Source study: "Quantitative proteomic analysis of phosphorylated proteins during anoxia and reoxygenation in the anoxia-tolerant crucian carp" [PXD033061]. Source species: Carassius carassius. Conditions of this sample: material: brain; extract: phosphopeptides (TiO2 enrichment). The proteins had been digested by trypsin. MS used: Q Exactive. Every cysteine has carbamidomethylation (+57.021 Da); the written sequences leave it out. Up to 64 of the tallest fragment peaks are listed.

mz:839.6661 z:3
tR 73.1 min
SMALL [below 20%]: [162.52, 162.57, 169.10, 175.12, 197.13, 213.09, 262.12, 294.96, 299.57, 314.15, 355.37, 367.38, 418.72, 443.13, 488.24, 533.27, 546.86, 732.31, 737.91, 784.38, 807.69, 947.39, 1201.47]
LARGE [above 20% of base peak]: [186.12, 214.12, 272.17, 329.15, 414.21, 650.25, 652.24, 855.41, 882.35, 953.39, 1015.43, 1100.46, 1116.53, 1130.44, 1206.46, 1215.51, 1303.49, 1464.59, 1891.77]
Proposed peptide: RVS(+79.97)VCAEAFNPDDDEEDSEPR
Confidence in the match: strong, 90%
Elemental formula: C98H150N29O45PS; Error: -1.4 ppm; Intensity explained: 48%; Measured neutral mass: 2515.976 Da; Residues whose order the peaks leave open: R1-E7, D12-E15, E16-D17, S18-E19
Fragment matches: 175.12 y1; 213.09 internal-PD; 262.12 internal-FN; 272.17 y2; 488.24 y4; 652.24 y11 2+; 732.31 y6; 784.38 b7-H3PO4; 855.41 b8-H3PO4; 882.35 b7; 953.39 b8; 1100.46 b9; 1116.53 b10-H3PO4; 1206.46 y10; 1303.49 y11